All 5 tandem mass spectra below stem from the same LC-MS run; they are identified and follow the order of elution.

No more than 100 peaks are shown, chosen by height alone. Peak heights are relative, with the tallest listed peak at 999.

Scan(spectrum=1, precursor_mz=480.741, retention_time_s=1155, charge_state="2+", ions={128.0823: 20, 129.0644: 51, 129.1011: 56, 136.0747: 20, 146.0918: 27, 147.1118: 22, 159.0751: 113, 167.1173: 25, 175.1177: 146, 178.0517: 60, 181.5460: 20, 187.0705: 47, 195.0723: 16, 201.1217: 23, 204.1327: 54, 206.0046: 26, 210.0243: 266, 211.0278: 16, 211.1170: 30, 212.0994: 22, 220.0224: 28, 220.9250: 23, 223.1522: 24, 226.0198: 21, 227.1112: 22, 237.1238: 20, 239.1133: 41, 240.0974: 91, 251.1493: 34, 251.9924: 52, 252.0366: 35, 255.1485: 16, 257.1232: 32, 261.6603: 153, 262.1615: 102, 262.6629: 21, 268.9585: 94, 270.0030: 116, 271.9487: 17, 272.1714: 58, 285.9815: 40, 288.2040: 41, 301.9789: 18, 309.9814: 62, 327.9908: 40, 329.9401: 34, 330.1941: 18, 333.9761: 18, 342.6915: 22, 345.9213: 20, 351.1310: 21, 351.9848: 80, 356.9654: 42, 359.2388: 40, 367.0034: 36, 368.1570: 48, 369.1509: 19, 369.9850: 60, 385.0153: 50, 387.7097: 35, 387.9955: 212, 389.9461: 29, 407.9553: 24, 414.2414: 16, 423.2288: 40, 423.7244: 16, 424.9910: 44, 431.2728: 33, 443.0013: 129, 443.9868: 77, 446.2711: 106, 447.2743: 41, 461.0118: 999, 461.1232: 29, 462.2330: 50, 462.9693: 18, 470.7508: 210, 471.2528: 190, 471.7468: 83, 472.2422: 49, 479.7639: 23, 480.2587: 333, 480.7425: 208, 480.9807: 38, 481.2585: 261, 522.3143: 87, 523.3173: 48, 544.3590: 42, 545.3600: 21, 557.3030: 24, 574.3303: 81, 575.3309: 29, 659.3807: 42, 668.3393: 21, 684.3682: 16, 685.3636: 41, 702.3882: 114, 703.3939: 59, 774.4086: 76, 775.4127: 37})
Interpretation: DADDLQKR
How sure: good
Modifications: none | Calculated monoisotopic mass: 959.4672 Da | Protein match: Apolipoprotein E (APOE, P02649)
Peak labels:
mz,ion
159.0751,a2
175.1177,y1
187.0705,b2
330.1941,y5^2+
387.7097,y6^2+
414.2414,y3-17
423.2288,y7^2+
431.2728,y3
480.7425,precursor^2+
544.3590,y4
545.3600,y4 isotope
659.3807,y5
774.4086,y6
775.4127,y6 isotope
Probable second peptide in the scan: QQQQSALR, 2+, precursor 479.76. Ions: b2 257.1232, y2 288.2040, y3 359.2388, y4 446.2711, y5 574.3303, y6 702.3882

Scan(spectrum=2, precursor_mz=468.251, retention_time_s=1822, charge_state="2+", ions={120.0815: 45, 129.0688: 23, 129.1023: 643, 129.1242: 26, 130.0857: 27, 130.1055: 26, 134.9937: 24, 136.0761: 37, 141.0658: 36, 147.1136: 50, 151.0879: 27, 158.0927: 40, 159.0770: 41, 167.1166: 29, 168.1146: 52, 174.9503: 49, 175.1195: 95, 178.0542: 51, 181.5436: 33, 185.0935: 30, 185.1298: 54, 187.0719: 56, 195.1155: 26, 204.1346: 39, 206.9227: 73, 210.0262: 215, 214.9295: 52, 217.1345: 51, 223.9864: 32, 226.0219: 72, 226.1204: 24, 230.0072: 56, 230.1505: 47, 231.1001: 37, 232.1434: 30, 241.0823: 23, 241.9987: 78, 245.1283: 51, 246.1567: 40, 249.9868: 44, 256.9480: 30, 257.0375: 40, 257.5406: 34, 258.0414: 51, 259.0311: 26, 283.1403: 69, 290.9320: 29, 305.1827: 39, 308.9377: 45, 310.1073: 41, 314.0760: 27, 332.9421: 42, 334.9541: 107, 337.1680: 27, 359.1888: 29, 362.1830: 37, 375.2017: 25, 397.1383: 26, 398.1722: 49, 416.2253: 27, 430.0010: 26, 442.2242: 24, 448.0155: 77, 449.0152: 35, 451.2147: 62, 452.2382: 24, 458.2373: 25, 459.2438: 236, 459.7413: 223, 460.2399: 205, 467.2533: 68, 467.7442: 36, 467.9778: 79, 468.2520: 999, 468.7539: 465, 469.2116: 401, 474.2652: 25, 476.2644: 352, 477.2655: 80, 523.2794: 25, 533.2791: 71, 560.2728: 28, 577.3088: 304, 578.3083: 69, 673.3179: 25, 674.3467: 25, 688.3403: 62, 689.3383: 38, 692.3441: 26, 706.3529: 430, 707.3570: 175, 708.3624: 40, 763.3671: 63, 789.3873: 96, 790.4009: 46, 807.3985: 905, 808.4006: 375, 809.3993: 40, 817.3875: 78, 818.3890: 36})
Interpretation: KTETPFGR
How sure: firm
Modifications: none | Calculated monoisotopic mass: 934.4872 Da | Protein match: Mucin-2 (MUC2, Q02817)
Peak labels:
mz,ion
120.0815,imm(F)
158.0927,y1-17
175.1195,y1
217.1345,int(PF-28)
230.1505,b2
231.1001,int(TE)
232.1434,y2
245.1283,int(PF)
359.1888,b3
362.1830,y3-17
442.2242,b4-18
459.2438,precursor-18^2+
459.7413,precursor-18^2+ isotope
460.2399,precursor-18^2+ 2nd isotope
468.2520,precursor^2+
468.7539,precursor^2+ isotope
476.2644,y4
477.2655,y4 isotope
560.2728,y5-17
577.3088,y5
578.3083,y5 isotope
688.3403,y6-18
689.3383,y6-18 isotope
706.3529,y6
707.3570,y6 isotope
708.3624,y6 2nd isotope
789.3873,y7-18
807.3985,y7
808.4006,y7 isotope
809.3993,y7 2nd isotope

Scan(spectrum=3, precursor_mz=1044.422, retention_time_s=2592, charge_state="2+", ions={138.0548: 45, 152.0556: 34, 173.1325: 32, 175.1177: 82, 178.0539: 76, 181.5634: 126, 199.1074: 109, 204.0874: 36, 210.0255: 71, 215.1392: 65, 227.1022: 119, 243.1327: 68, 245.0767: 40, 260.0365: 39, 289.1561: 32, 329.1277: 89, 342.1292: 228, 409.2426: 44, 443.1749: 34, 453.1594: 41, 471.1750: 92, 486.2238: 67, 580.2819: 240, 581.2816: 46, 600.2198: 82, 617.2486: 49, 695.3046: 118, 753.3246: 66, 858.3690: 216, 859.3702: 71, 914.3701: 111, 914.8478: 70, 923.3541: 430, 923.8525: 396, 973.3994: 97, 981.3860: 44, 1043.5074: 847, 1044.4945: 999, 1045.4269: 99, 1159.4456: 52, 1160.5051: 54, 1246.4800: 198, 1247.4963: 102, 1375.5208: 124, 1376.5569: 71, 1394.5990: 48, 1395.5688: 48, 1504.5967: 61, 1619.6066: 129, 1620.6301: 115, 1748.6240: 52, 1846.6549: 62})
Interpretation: LEPEDEESDADYDYQNR
How sure: firm
Modifications: none | Calculated monoisotopic mass: 2086.8240 Da | Protein match: Coagulation factor V (F5, P12259)
Peak labels:
mz,ion
175.1177,y1
199.1074,int(EP-28)
215.1392,a2
227.1022,int(EP)
243.1327,b2
245.0767,int(ED)
289.1561,y2
342.1292,int(PED)
580.2819,y4
581.2816,y4 isotope
695.3046,y5
858.3690,y6
859.3702,y6 isotope
914.8478,y15-17^2+
923.3541,y15^2+
923.8525,y15^2+ isotope
973.3994,y7
1159.4456,y9
1246.4800,y10
1375.5208,y11
1504.5967,y12
1619.6066,y13
1748.6240,y14

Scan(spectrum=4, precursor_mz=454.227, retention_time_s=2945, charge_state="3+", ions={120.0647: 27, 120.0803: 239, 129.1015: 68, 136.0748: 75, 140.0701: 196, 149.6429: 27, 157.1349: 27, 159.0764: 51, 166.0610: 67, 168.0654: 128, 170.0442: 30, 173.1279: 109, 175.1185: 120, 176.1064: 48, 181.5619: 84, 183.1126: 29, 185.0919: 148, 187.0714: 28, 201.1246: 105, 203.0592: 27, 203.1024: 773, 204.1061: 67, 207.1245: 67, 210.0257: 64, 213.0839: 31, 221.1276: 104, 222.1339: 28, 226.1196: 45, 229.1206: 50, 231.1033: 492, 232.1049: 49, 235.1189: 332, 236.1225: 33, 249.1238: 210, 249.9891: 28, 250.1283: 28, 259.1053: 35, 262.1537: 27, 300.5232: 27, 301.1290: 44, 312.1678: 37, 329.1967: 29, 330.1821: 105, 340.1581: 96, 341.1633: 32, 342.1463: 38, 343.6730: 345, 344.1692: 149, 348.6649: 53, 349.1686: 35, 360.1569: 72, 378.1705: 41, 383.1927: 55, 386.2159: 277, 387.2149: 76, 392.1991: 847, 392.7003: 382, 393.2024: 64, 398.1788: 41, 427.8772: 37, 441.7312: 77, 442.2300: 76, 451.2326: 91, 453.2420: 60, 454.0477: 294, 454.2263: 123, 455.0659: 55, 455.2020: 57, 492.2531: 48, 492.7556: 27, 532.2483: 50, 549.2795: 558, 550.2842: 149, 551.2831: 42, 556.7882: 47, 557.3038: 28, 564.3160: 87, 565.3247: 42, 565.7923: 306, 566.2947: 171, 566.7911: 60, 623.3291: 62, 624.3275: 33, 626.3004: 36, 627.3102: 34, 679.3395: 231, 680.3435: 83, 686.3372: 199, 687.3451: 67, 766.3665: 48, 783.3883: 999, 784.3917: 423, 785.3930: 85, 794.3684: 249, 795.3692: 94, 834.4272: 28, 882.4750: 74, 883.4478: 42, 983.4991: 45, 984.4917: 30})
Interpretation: FTETRKM[Oxidation]FER
How sure: good
Modifications: oxidation on M7 | Calculated monoisotopic mass: 1359.6605 Da | Protein match: Neurabin-1 (PPP1R9A, Q9ULJ8)
Peak labels:
mz,ion
120.0803,imm(F)
175.1185,y1
221.1276,a2
226.1196,y3^2+
249.1238,b2
250.1283,b2 isotope
360.1569,b3-18
378.1705,b3
441.7312,y6^2+
442.2300,y6^2+ isotope
451.2326,y3
454.2263,precursor^3+
492.2531,y7^2+
492.7556,y7^2+ isotope
556.7882,y8^2+
882.4750,y6
983.4991,y7

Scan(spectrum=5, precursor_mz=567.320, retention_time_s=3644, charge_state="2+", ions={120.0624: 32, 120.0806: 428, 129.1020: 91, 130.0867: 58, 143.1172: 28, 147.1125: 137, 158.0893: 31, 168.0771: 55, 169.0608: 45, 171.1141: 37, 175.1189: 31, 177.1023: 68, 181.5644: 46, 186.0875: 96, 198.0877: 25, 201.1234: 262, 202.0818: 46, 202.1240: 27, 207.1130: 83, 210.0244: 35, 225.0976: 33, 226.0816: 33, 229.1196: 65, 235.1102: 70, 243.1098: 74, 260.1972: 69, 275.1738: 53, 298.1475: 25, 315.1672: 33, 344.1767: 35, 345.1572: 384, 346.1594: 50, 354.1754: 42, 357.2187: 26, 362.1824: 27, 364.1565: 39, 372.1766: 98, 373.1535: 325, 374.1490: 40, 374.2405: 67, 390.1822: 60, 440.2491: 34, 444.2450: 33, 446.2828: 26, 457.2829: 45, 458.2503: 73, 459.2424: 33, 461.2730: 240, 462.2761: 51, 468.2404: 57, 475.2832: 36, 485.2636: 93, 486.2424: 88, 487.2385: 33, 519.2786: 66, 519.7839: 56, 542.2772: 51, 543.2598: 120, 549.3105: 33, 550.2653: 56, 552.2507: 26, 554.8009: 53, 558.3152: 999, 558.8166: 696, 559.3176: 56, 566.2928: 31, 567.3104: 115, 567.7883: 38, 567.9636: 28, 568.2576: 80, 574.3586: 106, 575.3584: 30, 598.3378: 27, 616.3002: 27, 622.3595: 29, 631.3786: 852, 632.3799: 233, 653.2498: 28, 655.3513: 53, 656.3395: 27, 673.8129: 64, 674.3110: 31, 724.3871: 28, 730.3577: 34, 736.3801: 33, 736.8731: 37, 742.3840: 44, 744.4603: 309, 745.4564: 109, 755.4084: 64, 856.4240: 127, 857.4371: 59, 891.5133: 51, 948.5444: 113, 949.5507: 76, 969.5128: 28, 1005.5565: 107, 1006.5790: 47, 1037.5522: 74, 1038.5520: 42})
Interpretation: QGGFLGLSNIK
How sure: firm
Modifications: none | Calculated monoisotopic mass: 1132.6241 Da | Protein match: Mucin-1 (MUC1, P15941)
Peak labels:
mz,ion
120.0806,imm(F)
129.1020,y1-18
130.0867,y1-17
143.1172,int(LG-28)
147.1125,y1
158.0893,a2
168.0771,b2-18
169.0608,b2-17
171.1141,int(LG)
186.0875,b2
201.1234,int(LS)
202.0818,int(SN)
225.0976,b3-18
226.0816,b3-17
243.1098,b3
260.1972,y2
315.1672,int(LSN)
357.2187,y3-17
362.1824,a4
373.1535,b4-17
374.2405,y3
390.1822,b4
444.2450,y4-17
461.2730,y4
462.2761,y4 isotope
486.2424,b5-17
542.2772,b6-18
543.2598,b6-17
558.3152,precursor-18^2+
558.8166,precursor-18^2+ isotope
559.3176,precursor-18^2+ 2nd isotope
574.3586,y5
575.3584,y5 isotope
631.3786,y6
632.3799,y6 isotope
655.3513,b7-18
656.3395,b7-17
742.3840,b8-18
744.4603,y7
856.4240,b9-18
948.5444,y9
949.5507,y9 isotope
969.5128,b10-18
1005.5565,y10

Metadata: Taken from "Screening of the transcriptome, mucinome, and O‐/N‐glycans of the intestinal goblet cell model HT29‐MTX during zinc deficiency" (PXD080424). Organism(s): Homo sapiens. Digestion was done with trypsin. The instrument in this experiment was Orbitrap Eclipse; ions were fragmented by HCD.